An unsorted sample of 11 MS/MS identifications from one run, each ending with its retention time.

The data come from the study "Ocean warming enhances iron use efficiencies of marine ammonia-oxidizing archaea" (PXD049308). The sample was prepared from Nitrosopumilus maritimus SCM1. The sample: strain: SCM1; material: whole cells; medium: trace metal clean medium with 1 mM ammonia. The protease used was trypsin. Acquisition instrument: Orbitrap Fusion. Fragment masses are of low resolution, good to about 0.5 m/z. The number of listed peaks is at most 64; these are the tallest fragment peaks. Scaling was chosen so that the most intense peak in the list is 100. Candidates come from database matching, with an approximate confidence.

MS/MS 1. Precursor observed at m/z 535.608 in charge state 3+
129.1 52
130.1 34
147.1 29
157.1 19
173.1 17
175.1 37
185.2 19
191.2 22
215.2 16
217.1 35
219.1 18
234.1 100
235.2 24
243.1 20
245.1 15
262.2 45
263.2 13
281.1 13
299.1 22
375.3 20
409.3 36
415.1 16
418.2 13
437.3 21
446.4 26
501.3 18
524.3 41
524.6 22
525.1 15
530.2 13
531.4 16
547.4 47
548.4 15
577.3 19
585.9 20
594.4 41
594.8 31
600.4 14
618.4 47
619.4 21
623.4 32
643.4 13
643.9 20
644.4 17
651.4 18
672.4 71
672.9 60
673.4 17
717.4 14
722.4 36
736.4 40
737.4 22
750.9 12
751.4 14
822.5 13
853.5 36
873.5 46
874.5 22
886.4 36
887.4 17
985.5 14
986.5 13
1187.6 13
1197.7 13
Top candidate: NFGVNSLHIVDFDK 0.99
Fragment matches:
129.1 52 y(1)-H2O
130.1 34 n/a
147.1 29 y(1)
157.1 19 n/a
173.1 17 n/a
175.1 37 n/a
185.2 19 n/a
191.2 22 n/a
215.2 16 n/a
217.1 35 n/a
219.1 18 n/a
234.1 100 a(2)
235.2 24 n/a
243.1 20 n/a
245.1 15 b(2)-NH3 or y(2)-NH3
262.2 45 y(2) or b(2)
263.2 13 n/a
281.1 13 n/a
299.1 22 n/a
375.3 20 n/a
409.3 36 y(3)
415.1 16 n/a
418.2 13 b(4)
437.3 21 y(7)^2
446.4 26 n/a
501.3 18 n/a
524.3 41 y(4)
524.6 22 n/a
525.1 15 n/a
530.2 13 n/a
531.4 16 n/a
547.4 47 n/a
548.4 15 n/a
577.3 19 n/a
585.9 20 n/a
594.4 41 y(10)^2
594.8 31 n/a
600.4 14 n/a
618.4 47 n/a
619.4 21 n/a
623.4 32 y(5)
643.4 13 n/a
643.9 20 y(11)^2
644.4 17 n/a
651.4 18 n/a
672.4 71 y(12)^2 or b(12)^2
672.9 60 n/a
673.4 17 n/a
717.4 14 n/a
722.4 36 n/a
736.4 40 y(6)
737.4 22 y(6) M+1
750.9 12 n/a
751.4 14 n/a
822.5 13 n/a
853.5 36 n/a
873.5 46 y(7)
874.5 22 y(7) M+1
886.4 36 n/a
887.4 17 n/a
985.5 14 n/a
986.5 13 n/a
1187.6 13 y(10)
1197.7 13 n/a
RT: 35.9 min

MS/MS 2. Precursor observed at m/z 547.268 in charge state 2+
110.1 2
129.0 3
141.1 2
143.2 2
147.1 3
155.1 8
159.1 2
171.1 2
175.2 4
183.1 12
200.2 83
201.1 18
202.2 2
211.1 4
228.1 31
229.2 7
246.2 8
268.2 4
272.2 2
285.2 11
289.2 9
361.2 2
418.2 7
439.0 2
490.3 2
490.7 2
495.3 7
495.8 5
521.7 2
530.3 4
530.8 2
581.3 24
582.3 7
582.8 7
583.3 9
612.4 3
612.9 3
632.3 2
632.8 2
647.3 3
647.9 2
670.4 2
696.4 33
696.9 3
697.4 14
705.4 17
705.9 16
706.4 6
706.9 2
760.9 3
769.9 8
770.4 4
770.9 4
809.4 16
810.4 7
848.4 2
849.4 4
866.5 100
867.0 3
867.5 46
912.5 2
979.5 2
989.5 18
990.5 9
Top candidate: NLGLDYENR 0.99
Fragment matches:
110.1 2 n/a
129.0 3 n/a
141.1 2 n/a
143.2 2 n/a
147.1 3 n/a
155.1 8 n/a
159.1 2 n/a
171.1 2 n/a
175.2 4 y(1)
183.1 12 n/a
200.2 83 a(2)
201.1 18 n/a
202.2 2 n/a
211.1 4 b(2)-NH3
228.1 31 b(2)
229.2 7 n/a
246.2 8 n/a
268.2 4 b(3)-NH3
272.2 2 y(2)-NH3
285.2 11 b(3)
289.2 9 y(2)
361.2 2 n/a
418.2 7 y(3)
439.0 2 n/a
490.3 2 n/a
490.7 2 n/a
495.3 7 b(5)-H2O
495.8 5 n/a
521.7 2 n/a
530.3 4 n/a
530.8 2 n/a
581.3 24 y(4)
582.3 7 y(4) M+1
582.8 7 n/a
583.3 9 n/a
612.4 3 n/a
612.9 3 n/a
632.3 2 n/a
632.8 2 n/a
647.3 3 n/a
647.9 2 n/a
670.4 2 n/a
696.4 33 y(5)
696.9 3 n/a
697.4 14 n/a
705.4 17 n/a
705.9 16 n/a
706.4 6 n/a
706.9 2 n/a
760.9 3 n/a
769.9 8 n/a
770.4 4 n/a
770.9 4 n/a
809.4 16 y(6)
810.4 7 y(6) M+1
848.4 2 y(7)-H2O
849.4 4 y(7)-NH3
866.5 100 y(7)
867.0 3 n/a
867.5 46 n/a
912.5 2 n/a
979.5 2 n/a
989.5 18 n/a
990.5 9 n/a
RT: 16.2 min

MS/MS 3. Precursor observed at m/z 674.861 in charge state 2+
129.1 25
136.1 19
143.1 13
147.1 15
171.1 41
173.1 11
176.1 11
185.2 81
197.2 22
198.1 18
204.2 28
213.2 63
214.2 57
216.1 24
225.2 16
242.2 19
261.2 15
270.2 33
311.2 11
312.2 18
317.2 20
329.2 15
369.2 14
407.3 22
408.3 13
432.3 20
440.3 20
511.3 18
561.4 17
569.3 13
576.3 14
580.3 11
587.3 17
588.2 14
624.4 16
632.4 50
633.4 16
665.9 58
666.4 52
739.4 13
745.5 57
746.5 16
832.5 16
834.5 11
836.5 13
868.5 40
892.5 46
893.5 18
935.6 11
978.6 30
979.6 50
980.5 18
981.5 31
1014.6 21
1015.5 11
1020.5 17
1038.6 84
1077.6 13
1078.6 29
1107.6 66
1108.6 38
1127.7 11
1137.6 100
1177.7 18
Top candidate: QLSQFLAEDIGK 0.99
Fragment matches:
129.1 25 y(1)-H2O
136.1 19 n/a
143.1 13 n/a
147.1 15 y(1)
171.1 41 n/a
173.1 11 n/a
176.1 11 n/a
185.2 81 n/a
197.2 22 n/a
198.1 18 n/a
204.2 28 y(2)
213.2 63 n/a
214.2 57 n/a
216.1 24 n/a
225.2 16 b(2)-NH3
242.2 19 b(2)
261.2 15 n/a
270.2 33 n/a
311.2 11 b(3)-H2O
312.2 18 b(3)-NH3
317.2 20 y(3)
329.2 15 b(3)
369.2 14 n/a
407.3 22 n/a
408.3 13 n/a
432.3 20 y(4)
440.3 20 b(4)-NH3
511.3 18 n/a
561.4 17 y(5)
569.3 13 n/a
576.3 14 a(5)
580.3 11 n/a
587.3 17 b(5)-NH3
588.2 14 n/a
624.4 16 n/a
632.4 50 y(6)
633.4 16 y(6) M+1
665.9 58 parent-H2O^2
666.4 52 n/a
739.4 13 n/a
745.5 57 y(7)
746.5 16 y(7) M+1
832.5 16 n/a
834.5 11 n/a
836.5 13 n/a
868.5 40 n/a
892.5 46 y(8)
893.5 18 y(8) M+1
935.6 11 n/a
978.6 30 n/a
979.6 50 n/a
980.5 18 n/a
981.5 31 n/a
1014.6 21 b(9)-H2O
1015.5 11 n/a
1020.5 17 y(9)
1038.6 84 n/a
1077.6 13 n/a
1078.6 29 n/a
1107.6 66 y(10)
1108.6 38 y(10) M+1
1127.7 11 b(10)-H2O
1137.6 100 n/a
1177.7 18 n/a
RT: 31.6 min

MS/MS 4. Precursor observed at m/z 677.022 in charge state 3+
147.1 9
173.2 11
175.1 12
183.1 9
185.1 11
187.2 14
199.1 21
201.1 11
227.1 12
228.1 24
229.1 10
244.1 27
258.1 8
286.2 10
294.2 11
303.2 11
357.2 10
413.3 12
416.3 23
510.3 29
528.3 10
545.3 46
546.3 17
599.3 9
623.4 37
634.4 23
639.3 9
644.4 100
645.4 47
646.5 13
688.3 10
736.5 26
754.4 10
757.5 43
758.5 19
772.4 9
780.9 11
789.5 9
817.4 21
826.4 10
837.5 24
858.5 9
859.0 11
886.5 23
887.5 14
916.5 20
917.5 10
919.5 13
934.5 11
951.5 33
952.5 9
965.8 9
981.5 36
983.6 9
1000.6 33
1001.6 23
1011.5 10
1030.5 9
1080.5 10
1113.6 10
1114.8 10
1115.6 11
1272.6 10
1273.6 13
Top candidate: LSTEEQEVLNEIVEIQR 0.99
Fragment matches:
147.1 9 n/a
173.2 11 a(2)
175.1 12 y(1)
183.1 9 b(2)-H2O
185.1 11 n/a
187.2 14 n/a
199.1 21 n/a
201.1 11 b(2)
227.1 12 n/a
228.1 24 n/a
229.1 10 n/a
244.1 27 n/a
258.1 8 n/a
286.2 10 y(2)-NH3
294.2 11 n/a
303.2 11 y(2)
357.2 10 n/a
413.3 12 b(4)-H2O
416.3 23 y(3)
510.3 29 n/a
528.3 10 y(4)-NH3
545.3 46 y(4)
546.3 17 y(4) M+1
599.3 9 n/a
623.4 37 n/a
634.4 23 n/a
639.3 9 n/a
644.4 100 y(5)
645.4 47 y(5) M+1
646.5 13 n/a
688.3 10 b(6)
736.5 26 n/a
754.4 10 n/a
757.5 43 y(6)
758.5 19 y(6) M+1
772.4 9 n/a
780.9 11 n/a
789.5 9 n/a
817.4 21 b(7)
826.4 10 n/a
837.5 24 n/a
858.5 9 n/a
859.0 11 n/a
886.5 23 y(7)
887.5 14 y(7) M+1
916.5 20 b(8)
917.5 10 b(8) M+1
919.5 13 n/a
934.5 11 n/a
951.5 33 n/a
952.5 9 n/a
965.8 9 n/a
981.5 36 n/a
983.6 9 y(8)-NH3
1000.6 33 y(8)
1001.6 23 y(8) M+1
1011.5 10 b(9)-H2O
1030.5 9 n/a
1080.5 10 n/a
1113.6 10 y(9)
1114.8 10 n/a
1115.6 11 n/a
1272.6 10 b(11)
1273.6 13 n/a
RT: 45.8 min

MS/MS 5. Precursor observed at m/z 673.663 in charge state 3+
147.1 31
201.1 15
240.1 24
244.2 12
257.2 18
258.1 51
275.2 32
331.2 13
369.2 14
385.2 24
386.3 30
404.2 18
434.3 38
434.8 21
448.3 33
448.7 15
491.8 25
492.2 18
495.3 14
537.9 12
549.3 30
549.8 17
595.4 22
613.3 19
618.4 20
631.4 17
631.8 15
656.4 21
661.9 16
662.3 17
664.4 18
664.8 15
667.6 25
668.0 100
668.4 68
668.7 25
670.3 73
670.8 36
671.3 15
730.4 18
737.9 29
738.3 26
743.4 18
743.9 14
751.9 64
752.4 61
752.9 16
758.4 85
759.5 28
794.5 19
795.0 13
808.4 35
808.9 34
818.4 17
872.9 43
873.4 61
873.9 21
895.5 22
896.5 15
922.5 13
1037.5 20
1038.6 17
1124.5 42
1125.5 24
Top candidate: NNRPLYHSDQNYLEQK 0.99
Fragment matches:
147.1 31 y(1)
201.1 15 a(2)
240.1 24 n/a
244.2 12 n/a
257.2 18 y(2)-H2O
258.1 51 n/a
275.2 32 y(2)
331.2 13 n/a
369.2 14 n/a
385.2 24 b(3)
386.3 30 y(3)-H2O
404.2 18 y(3)
434.3 38 n/a
434.8 21 n/a
448.3 33 b(7)^2
448.7 15 n/a
491.8 25 b(8)^2
492.2 18 n/a
495.3 14 n/a
537.9 12 n/a
549.3 30 b(9)^2
549.8 17 n/a
595.4 22 b(5)
613.3 19 b(10)^2
618.4 20 n/a
631.4 17 y(10)^2
631.8 15 n/a
656.4 21 n/a
661.9 16 n/a
662.3 17 n/a
664.4 18 n/a
664.8 15 n/a
667.6 25 n/a
668.0 100 parent-H2O^3
668.4 68 n/a
668.7 25 n/a
670.3 73 b(11)^2
670.8 36 n/a
671.3 15 n/a
730.4 18 a(6)
737.9 29 n/a
738.3 26 n/a
743.4 18 n/a
743.9 14 n/a
751.9 64 b(12)^2
752.4 61 n/a
752.9 16 n/a
758.4 85 b(6)
759.5 28 b(6) M+1
794.5 19 y(6)
795.0 13 n/a
808.4 35 b(13)^2
808.9 34 n/a
818.4 17 n/a
872.9 43 n/a
873.4 61 b(14)^2
873.9 21 n/a
895.5 22 b(7)
896.5 15 b(7) M+1
922.5 13 y(7)
1037.5 20 y(8)
1038.6 17 n/a
1124.5 42 y(9)
1125.5 24 y(9) M+1
RT: 11.6 min

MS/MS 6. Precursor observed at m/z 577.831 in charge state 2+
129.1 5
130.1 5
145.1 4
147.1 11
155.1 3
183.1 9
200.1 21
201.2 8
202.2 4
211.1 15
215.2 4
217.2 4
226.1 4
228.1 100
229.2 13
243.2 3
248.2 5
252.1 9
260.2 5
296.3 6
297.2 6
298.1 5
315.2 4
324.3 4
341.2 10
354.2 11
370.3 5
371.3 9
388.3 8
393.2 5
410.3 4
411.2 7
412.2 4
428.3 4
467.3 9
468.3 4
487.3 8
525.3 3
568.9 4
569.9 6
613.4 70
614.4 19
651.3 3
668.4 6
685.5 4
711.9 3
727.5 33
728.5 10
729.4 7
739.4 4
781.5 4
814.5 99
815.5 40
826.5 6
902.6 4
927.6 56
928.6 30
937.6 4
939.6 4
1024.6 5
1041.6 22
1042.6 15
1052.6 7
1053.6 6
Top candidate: INISNPQQLK 0.99
Fragment matches:
129.1 5 y(1)-H2O
130.1 5 n/a
145.1 4 n/a
147.1 11 y(1)
155.1 3 n/a
183.1 9 n/a
200.1 21 a(2)
201.2 8 n/a
202.2 4 n/a
211.1 15 b(2)-NH3
215.2 4 n/a
217.2 4 n/a
226.1 4 n/a
228.1 100 b(2)
229.2 13 n/a
243.2 3 y(2)-NH3
248.2 5 n/a
252.1 9 n/a
260.2 5 y(2)
296.3 6 n/a
297.2 6 n/a
298.1 5 n/a
315.2 4 n/a
324.3 4 b(3)-NH3
341.2 10 b(3)
354.2 11 n/a
370.3 5 y(3)-H2O
371.3 9 y(3)-NH3
388.3 8 y(3)
393.2 5 n/a
410.3 4 b(4)-H2O
411.2 7 b(4)-NH3
412.2 4 n/a
428.3 4 b(4)
467.3 9 n/a
468.3 4 n/a
487.3 8 n/a
525.3 3 b(5)-NH3
568.9 4 parent-H2O^2
569.9 6 n/a
613.4 70 y(5)
614.4 19 y(5) M+1
651.3 3 n/a
668.4 6 n/a
685.5 4 n/a
711.9 3 n/a
727.5 33 y(6)
728.5 10 y(6) M+1
729.4 7 n/a
739.4 4 a(7)
781.5 4 n/a
814.5 99 y(7)
815.5 40 y(7) M+1
826.5 6 n/a
902.6 4 n/a
927.6 56 y(8)
928.6 30 y(8) M+1
937.6 4 n/a
939.6 4 n/a
1024.6 5 y(9)-NH3
1041.6 22 y(9)
1042.6 15 y(9) M+1
1052.6 7 n/a
1053.6 6 n/a
RT: 15.0 min

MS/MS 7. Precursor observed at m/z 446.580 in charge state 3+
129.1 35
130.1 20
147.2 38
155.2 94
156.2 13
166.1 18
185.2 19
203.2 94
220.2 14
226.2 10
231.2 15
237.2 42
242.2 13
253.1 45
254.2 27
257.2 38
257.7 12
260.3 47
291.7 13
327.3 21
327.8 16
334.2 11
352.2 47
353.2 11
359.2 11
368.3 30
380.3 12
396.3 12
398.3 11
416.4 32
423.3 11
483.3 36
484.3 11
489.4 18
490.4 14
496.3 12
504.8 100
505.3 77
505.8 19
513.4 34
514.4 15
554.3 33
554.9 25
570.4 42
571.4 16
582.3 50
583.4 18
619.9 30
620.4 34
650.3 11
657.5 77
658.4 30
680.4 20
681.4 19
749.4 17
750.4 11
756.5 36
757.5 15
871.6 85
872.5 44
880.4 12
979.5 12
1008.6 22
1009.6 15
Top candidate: VMVHDVSGPGVLK 0.99
Fragment matches:
129.1 35 y(1)-H2O
130.1 20 n/a
147.2 38 y(1)
155.2 94 n/a
156.2 13 n/a
166.1 18 n/a
185.2 19 n/a
203.2 94 a(2)
220.2 14 n/a
226.2 10 n/a
231.2 15 b(2)
237.2 42 n/a
242.2 13 y(2)-H2O
253.1 45 n/a
254.2 27 n/a
257.2 38 y(5)^2
257.7 12 n/a
260.3 47 y(2)
291.7 13 b(5)^2
327.3 21 n/a
327.8 16 n/a
334.2 11 n/a
352.2 47 n/a
353.2 11 n/a
359.2 11 y(3)
368.3 30 n/a
380.3 12 n/a
396.3 12 n/a
398.3 11 n/a
416.4 32 y(4)
423.3 11 n/a
483.3 36 n/a
484.3 11 n/a
489.4 18 n/a
490.4 14 n/a
496.3 12 n/a
504.8 100 y(10)^2
505.3 77 n/a
505.8 19 n/a
513.4 34 y(5)
514.4 15 y(5) M+1
554.3 33 y(11)^2
554.9 25 n/a
570.4 42 y(6)
571.4 16 y(6) M+1
582.3 50 b(5)
583.4 18 b(5) M+1
619.9 30 y(12)^2
620.4 34 n/a
650.3 11 n/a
657.5 77 y(7)
658.4 30 y(7) M+1
680.4 20 n/a
681.4 19 n/a
749.4 17 n/a
750.4 11 n/a
756.5 36 y(8)
757.5 15 y(8) M+1
871.6 85 y(9)
872.5 44 y(9) M+1
880.4 12 n/a
979.5 12 b(10)
1008.6 22 y(10)
1009.6 15 y(10) M+1
RT: 15.2 min

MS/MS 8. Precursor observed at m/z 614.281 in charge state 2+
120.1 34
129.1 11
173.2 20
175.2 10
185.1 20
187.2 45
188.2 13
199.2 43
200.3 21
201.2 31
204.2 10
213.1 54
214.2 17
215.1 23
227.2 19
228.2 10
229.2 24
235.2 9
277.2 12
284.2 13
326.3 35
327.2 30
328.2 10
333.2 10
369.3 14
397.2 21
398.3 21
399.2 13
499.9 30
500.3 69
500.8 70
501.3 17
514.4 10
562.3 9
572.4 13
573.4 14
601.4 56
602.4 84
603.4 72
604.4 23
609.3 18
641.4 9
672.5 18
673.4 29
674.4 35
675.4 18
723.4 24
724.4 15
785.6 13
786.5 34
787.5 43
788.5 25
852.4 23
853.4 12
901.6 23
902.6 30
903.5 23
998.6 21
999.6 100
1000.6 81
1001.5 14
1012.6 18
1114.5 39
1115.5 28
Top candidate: IDFENFEEGK 0.99
Fragment matches:
120.1 34 imm(F)
129.1 11 y(1)-H2O
173.2 20 n/a
175.2 10 n/a
185.1 20 n/a
187.2 45 n/a
188.2 13 n/a
199.2 43 n/a
200.3 21 n/a
201.2 31 a(2)
204.2 10 y(2)
213.1 54 n/a
214.2 17 n/a
215.1 23 n/a
227.2 19 n/a
228.2 10 n/a
229.2 24 b(2)
235.2 9 n/a
277.2 12 n/a
284.2 13 n/a
326.3 35 n/a
327.2 30 n/a
328.2 10 n/a
333.2 10 y(3)
369.3 14 n/a
397.2 21 n/a
398.3 21 n/a
399.2 13 n/a
499.9 30 n/a
500.3 69 y(8)^2
500.8 70 n/a
501.3 17 n/a
514.4 10 n/a
562.3 9 n/a
572.4 13 n/a
573.4 14 n/a
601.4 56 b(5)-H2O
602.4 84 n/a
603.4 72 n/a
604.4 23 n/a
609.3 18 y(5)
641.4 9 n/a
672.5 18 n/a
673.4 29 n/a
674.4 35 n/a
675.4 18 n/a
723.4 24 y(6)
724.4 15 y(6) M+1
785.6 13 n/a
786.5 34 n/a
787.5 43 n/a
788.5 25 n/a
852.4 23 y(7)
853.4 12 y(7) M+1
901.6 23 n/a
902.6 30 n/a
903.5 23 n/a
998.6 21 n/a
999.6 100 y(8)
1000.6 81 y(8) M+1
1001.5 14 n/a
1012.6 18 n/a
1114.5 39 y(9)
1115.5 28 y(9) M+1
RT: 27.6 min

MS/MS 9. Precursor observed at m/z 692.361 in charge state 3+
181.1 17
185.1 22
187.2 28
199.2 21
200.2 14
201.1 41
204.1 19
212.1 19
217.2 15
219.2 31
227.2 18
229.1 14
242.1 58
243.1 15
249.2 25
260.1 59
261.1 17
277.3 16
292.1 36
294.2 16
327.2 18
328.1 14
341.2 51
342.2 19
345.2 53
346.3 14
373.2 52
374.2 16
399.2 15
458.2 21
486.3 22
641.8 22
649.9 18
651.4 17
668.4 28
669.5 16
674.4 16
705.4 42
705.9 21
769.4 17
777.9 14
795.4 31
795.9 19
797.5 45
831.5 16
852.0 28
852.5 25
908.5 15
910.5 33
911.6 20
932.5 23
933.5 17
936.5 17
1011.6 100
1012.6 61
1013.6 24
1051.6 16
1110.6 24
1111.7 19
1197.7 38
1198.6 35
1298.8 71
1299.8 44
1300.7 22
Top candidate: GSDILYQTSVTLEDVLHGK 0.99
Fragment matches:
181.1 17 n/a
185.1 22 n/a
187.2 28 y(2)-NH3 or b(4)^2
199.2 21 n/a
200.2 14 n/a
201.1 41 n/a
204.1 19 y(2)
212.1 19 n/a
217.2 15 n/a
219.2 31 n/a
227.2 18 n/a
229.1 14 n/a
242.1 58 b(3)-H2O
243.1 15 n/a
249.2 25 n/a
260.1 59 b(3)
261.1 17 n/a
277.3 16 y(5)^2
292.1 36 n/a
294.2 16 n/a
327.2 18 n/a
328.1 14 n/a
341.2 51 y(3)
342.2 19 n/a
345.2 53 a(4)
346.3 14 n/a
373.2 52 b(4)
374.2 16 b(4) M+1
399.2 15 y(7)^2
458.2 21 n/a
486.3 22 b(5)
641.8 22 n/a
649.9 18 y(12)^2
651.4 17 y(6)-NH3
668.4 28 y(6)
669.5 16 y(6) M+1
674.4 16 n/a
705.4 42 n/a
705.9 21 n/a
769.4 17 n/a
777.9 14 n/a
795.4 31 y(14)^2
795.9 19 n/a
797.5 45 y(7)
831.5 16 n/a
852.0 28 y(15)^2
852.5 25 n/a
908.5 15 y(16)^2
910.5 33 y(8)
911.6 20 y(8) M+1
932.5 23 n/a
933.5 17 n/a
936.5 17 b(17)^2
1011.6 100 y(9)
1012.6 61 y(9) M+1
1013.6 24 n/a
1051.6 16 n/a
1110.6 24 y(10)
1111.7 19 y(10) M+1
1197.7 38 y(11)
1198.6 35 y(11) M+1
1298.8 71 y(12)
1299.8 44 y(12) M+1
1300.7 22 n/a
RT: 53.8 min

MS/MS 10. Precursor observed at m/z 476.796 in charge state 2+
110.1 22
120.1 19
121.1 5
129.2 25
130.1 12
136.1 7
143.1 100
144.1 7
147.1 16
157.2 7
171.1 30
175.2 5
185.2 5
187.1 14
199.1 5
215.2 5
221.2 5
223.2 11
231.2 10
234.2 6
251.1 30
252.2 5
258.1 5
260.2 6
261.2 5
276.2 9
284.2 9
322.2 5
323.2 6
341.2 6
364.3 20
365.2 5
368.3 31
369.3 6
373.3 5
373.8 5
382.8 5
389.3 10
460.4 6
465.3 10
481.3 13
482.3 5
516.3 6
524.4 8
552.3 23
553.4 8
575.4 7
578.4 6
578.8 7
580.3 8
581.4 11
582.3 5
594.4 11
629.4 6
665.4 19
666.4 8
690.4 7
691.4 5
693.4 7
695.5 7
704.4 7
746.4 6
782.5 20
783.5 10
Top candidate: GLSTIIHIV 0.99
Fragment matches:
110.1 22 imm(H)
120.1 19 n/a
121.1 5 n/a
129.2 25 n/a
130.1 12 n/a
136.1 7 n/a
143.1 100 a(2)
144.1 7 n/a
147.1 16 n/a
157.2 7 n/a
171.1 30 b(2)
175.2 5 n/a
185.2 5 n/a
187.1 14 n/a
199.1 5 n/a
215.2 5 n/a
221.2 5 n/a
223.2 11 n/a
231.2 10 y(2)
234.2 6 n/a
251.1 30 n/a
252.2 5 n/a
258.1 5 b(3)
260.2 6 n/a
261.2 5 n/a
276.2 9 n/a
284.2 9 n/a
322.2 5 n/a
323.2 6 n/a
341.2 6 b(4)-H2O
364.3 20 n/a
365.2 5 n/a
368.3 31 y(3)
369.3 6 y(3) M+1
373.3 5 n/a
373.8 5 n/a
382.8 5 n/a
389.3 10 n/a
460.4 6 n/a
465.3 10 n/a
481.3 13 y(4)
482.3 5 y(4) M+1
516.3 6 n/a
524.4 8 n/a
552.3 23 n/a
553.4 8 n/a
575.4 7 n/a
578.4 6 n/a
578.8 7 n/a
580.3 8 n/a
581.4 11 n/a
582.3 5 n/a
594.4 11 y(5)
629.4 6 n/a
665.4 19 n/a
666.4 8 n/a
690.4 7 n/a
691.4 5 n/a
693.4 7 n/a
695.5 7 y(6)
704.4 7 b(7)-H2O
746.4 6 n/a
782.5 20 y(7)
783.5 10 y(7) M+1
RT: 38.4 min

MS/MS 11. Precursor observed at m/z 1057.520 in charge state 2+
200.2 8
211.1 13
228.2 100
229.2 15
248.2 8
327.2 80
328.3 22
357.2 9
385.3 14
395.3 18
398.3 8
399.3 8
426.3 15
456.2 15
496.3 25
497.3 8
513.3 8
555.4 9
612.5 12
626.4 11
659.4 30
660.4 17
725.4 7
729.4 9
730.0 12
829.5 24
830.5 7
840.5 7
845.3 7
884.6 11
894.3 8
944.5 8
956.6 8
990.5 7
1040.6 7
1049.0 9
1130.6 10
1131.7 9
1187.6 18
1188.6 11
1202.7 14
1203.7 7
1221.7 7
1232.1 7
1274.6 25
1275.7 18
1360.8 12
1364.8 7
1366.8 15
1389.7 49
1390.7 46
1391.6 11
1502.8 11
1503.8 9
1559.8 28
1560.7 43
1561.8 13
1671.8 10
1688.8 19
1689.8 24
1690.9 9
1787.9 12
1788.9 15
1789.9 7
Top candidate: VQVVEGIDSGGEDGIYTFTK 0.99
Fragment matches:
200.2 8 a(2)
211.1 13 b(2)-NH3
228.2 100 b(2)
229.2 15 n/a
248.2 8 y(2)
327.2 80 b(3)
328.3 22 n/a
357.2 9 n/a
385.3 14 n/a
395.3 18 y(3)
398.3 8 a(4)
399.3 8 n/a
426.3 15 b(4)
456.2 15 n/a
496.3 25 y(4)
497.3 8 y(4) M+1
513.3 8 n/a
555.4 9 b(5)
612.5 12 b(6)
626.4 11 n/a
659.4 30 y(5)
660.4 17 n/a
725.4 7 b(7)
729.4 9 n/a
730.0 12 n/a
829.5 24 y(7)
830.5 7 y(7) M+1
840.5 7 b(8)
845.3 7 y(16)^2
884.6 11 n/a
894.3 8 n/a
944.5 8 y(8)
956.6 8 a(10)
990.5 7 n/a
1040.6 7 n/a
1049.0 9 n/a
1130.6 10 y(10)
1131.7 9 n/a
1187.6 18 y(11)
1188.6 11 y(11) M+1
1202.7 14 n/a
1203.7 7 n/a
1221.7 7 n/a
1232.1 7 n/a
1274.6 25 y(12)
1275.7 18 y(12) M+1
1360.8 12 n/a
1364.8 7 n/a
1366.8 15 n/a
1389.7 49 y(13)
1390.7 46 y(13) M+1
1391.6 11 n/a
1502.8 11 y(14)
1503.8 9 y(14) M+1
1559.8 28 y(15)
1560.7 43 n/a
1561.8 13 n/a
1671.8 10 y(16)-NH3
1688.8 19 y(16)
1689.8 24 y(16) M+1
1690.9 9 n/a
1787.9 12 y(17)
1788.9 15 y(17) M+1
1789.9 7 n/a
RT: 34.1 min